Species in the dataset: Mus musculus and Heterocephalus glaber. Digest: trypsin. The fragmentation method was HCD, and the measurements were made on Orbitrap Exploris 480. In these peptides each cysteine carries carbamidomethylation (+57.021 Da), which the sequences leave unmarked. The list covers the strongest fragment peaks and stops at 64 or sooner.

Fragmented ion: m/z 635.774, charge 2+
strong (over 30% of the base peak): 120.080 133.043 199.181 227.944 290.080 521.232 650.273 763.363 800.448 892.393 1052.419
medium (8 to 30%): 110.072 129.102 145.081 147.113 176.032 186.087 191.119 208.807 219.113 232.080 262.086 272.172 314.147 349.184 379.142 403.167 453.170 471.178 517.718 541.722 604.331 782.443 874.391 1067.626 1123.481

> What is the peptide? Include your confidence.
FACELEGN[+0.9840]SSR
Chance of being right: 98%
Competing matches: nothing close

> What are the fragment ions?
120.080 -> imm. F, 133.043 -> imm. C(cam), 191.119 -> a2, 219.113 -> b2, 262.086 -> int. CE-CO, 290.080 -> int. CE, 349.184 -> y3, 379.142 -> b3, 403.167 -> int. CEL, 517.718 -> y9-H2O++, 521.232 -> y5, 650.273 -> y6, 763.363 -> y7, 874.391 -> y8-H2O, 892.393 -> y8, 1052.419 -> y9, 1123.481 -> y10